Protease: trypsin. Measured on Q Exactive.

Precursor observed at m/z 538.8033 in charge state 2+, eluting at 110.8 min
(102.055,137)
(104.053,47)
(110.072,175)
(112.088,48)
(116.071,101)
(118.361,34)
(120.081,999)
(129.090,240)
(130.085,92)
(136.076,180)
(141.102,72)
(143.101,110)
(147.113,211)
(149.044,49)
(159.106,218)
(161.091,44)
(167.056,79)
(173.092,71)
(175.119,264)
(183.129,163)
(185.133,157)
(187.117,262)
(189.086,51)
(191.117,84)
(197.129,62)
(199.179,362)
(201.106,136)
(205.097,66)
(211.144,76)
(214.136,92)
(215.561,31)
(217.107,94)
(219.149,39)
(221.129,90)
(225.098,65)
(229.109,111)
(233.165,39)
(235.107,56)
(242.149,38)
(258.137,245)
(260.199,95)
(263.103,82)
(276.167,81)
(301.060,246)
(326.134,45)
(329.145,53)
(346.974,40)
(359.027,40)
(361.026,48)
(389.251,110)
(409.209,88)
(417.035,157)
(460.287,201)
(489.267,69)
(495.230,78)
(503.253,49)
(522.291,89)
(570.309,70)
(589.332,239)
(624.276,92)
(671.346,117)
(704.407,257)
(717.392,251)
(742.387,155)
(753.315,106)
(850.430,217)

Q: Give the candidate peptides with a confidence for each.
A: LIDFVNDLK (strong)

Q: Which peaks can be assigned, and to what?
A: F immonium = 120.081 | y(1)-NH3 = 130.085 | y(1) = 147.113 | a(2) = 199.179 | y(2) = 260.199 | int VND = 329.145 | b(4) = 489.267 | y(6)-H2O = 717.392 | y(7) = 850.430

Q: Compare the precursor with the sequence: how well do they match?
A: The m/z should be 538.8030 in theory, so the error is +0.6 ppm.

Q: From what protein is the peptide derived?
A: Solute carrier family 12 member 9 (SLC12A9, A0A8V0Z3F6), residues 570 to 578.

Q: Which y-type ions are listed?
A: y1, y2 and y7.

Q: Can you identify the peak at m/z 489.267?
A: The ion b(4) accounts for m/z 489.267: the first 4 residues (LIDF), charge 1+.